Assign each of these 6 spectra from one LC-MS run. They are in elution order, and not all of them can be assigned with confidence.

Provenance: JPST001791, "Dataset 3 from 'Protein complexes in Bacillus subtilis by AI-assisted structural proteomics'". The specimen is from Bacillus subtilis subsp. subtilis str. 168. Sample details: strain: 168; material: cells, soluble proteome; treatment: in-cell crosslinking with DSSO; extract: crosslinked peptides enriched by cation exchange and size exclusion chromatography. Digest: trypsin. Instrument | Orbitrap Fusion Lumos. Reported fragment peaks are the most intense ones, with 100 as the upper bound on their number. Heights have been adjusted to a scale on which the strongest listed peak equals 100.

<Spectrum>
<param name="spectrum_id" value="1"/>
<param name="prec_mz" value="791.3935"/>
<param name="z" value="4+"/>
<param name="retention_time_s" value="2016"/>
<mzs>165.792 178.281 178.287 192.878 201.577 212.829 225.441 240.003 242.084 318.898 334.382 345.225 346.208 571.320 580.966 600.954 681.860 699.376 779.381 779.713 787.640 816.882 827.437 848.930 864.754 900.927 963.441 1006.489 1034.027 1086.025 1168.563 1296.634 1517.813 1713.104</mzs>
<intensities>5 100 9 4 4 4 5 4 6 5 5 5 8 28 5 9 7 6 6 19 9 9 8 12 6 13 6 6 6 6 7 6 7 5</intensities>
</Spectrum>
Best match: none found

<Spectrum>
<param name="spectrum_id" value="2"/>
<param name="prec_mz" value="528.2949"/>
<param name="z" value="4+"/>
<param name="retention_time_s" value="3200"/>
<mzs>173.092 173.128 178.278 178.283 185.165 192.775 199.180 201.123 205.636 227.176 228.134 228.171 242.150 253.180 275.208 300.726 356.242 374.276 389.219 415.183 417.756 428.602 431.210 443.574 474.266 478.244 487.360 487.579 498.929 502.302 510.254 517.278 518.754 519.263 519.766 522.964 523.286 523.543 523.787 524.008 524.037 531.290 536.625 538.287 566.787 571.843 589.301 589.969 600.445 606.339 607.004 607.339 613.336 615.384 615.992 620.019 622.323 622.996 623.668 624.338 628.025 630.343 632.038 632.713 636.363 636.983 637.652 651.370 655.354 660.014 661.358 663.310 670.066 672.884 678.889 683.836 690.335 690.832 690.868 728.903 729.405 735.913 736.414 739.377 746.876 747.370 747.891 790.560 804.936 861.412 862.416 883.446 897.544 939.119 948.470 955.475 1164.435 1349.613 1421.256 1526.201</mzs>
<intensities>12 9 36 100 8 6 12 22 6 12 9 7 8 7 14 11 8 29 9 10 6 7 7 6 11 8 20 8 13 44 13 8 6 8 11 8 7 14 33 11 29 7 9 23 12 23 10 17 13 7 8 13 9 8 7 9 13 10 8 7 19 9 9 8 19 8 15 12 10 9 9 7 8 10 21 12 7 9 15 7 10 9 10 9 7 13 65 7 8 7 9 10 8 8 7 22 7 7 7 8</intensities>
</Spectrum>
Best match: unknown

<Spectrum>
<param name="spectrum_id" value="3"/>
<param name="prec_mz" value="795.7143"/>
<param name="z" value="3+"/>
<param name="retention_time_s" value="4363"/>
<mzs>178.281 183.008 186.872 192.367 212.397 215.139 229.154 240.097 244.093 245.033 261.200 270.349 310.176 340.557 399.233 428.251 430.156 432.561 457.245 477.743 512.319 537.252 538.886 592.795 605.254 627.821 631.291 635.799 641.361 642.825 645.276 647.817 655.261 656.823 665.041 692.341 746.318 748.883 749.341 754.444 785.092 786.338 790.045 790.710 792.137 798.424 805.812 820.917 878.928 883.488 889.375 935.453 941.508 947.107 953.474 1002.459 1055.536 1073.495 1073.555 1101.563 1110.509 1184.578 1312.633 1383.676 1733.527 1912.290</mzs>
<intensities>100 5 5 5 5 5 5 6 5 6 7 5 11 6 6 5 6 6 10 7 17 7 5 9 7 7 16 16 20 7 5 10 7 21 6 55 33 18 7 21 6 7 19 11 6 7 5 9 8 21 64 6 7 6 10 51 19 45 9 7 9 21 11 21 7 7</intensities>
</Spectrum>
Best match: no confident match

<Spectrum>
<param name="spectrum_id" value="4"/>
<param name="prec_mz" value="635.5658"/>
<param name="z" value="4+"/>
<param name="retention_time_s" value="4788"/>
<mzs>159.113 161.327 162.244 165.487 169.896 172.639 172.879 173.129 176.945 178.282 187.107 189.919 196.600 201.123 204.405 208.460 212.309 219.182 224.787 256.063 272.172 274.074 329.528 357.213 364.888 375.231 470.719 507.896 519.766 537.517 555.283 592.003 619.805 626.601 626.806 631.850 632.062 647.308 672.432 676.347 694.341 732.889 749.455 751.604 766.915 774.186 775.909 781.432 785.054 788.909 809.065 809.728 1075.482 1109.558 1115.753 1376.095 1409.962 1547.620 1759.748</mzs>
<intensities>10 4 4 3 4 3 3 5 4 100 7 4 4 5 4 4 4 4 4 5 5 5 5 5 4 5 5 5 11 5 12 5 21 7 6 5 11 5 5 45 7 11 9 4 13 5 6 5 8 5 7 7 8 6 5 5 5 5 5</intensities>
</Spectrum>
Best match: unassigned

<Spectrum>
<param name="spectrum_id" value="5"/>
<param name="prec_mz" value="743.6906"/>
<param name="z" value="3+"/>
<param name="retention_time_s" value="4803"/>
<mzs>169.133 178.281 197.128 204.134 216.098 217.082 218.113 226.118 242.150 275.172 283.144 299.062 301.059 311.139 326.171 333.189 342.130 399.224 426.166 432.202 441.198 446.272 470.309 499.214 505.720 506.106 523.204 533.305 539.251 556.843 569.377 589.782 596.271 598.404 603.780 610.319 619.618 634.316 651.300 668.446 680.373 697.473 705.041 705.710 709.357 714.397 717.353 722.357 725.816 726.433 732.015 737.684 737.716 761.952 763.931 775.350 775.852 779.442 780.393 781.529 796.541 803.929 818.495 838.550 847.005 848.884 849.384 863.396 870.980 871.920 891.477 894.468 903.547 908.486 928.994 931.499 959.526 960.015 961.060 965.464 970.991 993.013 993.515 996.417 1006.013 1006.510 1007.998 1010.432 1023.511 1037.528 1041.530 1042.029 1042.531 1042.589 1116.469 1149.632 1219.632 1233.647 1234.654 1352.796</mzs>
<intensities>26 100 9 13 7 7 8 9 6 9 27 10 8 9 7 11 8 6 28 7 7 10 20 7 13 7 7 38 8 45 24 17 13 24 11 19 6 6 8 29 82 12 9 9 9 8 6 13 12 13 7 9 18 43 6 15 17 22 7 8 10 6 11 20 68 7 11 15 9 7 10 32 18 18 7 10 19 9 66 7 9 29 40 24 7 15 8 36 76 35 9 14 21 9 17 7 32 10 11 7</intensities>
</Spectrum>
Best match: unassigned

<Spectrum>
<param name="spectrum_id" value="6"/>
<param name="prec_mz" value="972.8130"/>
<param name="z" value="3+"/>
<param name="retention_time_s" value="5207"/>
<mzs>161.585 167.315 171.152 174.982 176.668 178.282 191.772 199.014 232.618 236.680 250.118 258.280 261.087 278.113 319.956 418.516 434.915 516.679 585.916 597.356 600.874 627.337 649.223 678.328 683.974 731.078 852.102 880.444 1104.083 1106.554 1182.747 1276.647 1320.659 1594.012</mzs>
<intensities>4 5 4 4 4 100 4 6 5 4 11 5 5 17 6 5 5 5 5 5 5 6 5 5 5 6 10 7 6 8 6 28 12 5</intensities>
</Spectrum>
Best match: no reliable match